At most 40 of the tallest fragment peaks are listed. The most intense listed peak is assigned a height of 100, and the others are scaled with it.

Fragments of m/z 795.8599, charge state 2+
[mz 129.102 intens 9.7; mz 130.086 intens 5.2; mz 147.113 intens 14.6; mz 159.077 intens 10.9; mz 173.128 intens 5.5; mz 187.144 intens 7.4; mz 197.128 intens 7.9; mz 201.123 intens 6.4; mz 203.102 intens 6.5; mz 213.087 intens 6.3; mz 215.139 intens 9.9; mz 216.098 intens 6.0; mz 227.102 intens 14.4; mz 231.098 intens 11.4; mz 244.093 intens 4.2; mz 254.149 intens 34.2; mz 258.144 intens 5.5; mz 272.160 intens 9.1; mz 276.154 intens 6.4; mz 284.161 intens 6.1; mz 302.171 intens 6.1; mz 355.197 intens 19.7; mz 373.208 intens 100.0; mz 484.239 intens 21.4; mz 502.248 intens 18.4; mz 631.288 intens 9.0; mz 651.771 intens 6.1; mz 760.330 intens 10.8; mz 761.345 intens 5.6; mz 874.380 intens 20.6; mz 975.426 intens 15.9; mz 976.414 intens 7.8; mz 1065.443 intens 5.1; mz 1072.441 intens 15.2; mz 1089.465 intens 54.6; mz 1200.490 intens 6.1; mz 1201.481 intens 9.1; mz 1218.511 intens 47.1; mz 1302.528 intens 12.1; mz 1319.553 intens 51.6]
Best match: ASLTENTNEEEPEK, probability 99%
Modified residues: none
Calculated monoisotopic mass: 1589.7057 Da
Share of listed intensity explained: 97%
Backbone bonds with an ion: 12 of 13
Protein's organism: Danio rerio
Order taken from the database: A1-S2
Ion assignments: 373.208: b4+ | 1089.465: b10+ | 1319.553: y11+ | 1218.511: b11+ | 254.149: b3-H2O+ | 484.239: b5-H2O+ | 874.380: y7+ | 355.197: b4-H2O+ | 502.248: b5+ | 975.426: y8+ | 1072.441: b10-NH3+ | 147.113: y1+ | 227.102: int EP | 1302.528: y11-NH3+ | 231.098: int TE | 159.077: b2+ | 760.330: y6+ | 215.139: int LT | 129.102: y1-H2O+ | 1201.481: b11-NH3+ | 272.160: b3+ | 631.288: y5+ | 197.128: int LT-H2O | 187.144: int LT-CO | 203.102: int TE-CO | 276.154: y2+ | 201.123: int SL | 213.087: int TE-H2O | 284.161: int SLT-H2O | 651.771: y11-NH3++ | 302.171: int SLT | 1200.490: b11-H2O+ | 216.098: int NT | 173.128: int SL-CO | 258.144: y2-H2O+ | 130.086: y1-NH3+ | 244.093: int EN

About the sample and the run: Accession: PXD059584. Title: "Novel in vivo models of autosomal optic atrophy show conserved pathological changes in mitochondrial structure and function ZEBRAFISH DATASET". The sample was taken from Danio rerio. 25 larval heads lysed in LYSE buffer with beads and sonication; iST kit (PreOmics) digestion; C18 nano-LC (Ultimate 3000 RSLCnano) on Q Exactive, HCD; MaxQuant label-free quantification. The sample: material: larval heads. The proteins underwent trypsin digestion. MS/MS acquired on Q Exactive. Peaks come from MaxQuant's processed lists, in which most multiply charged fragments are given as 1+.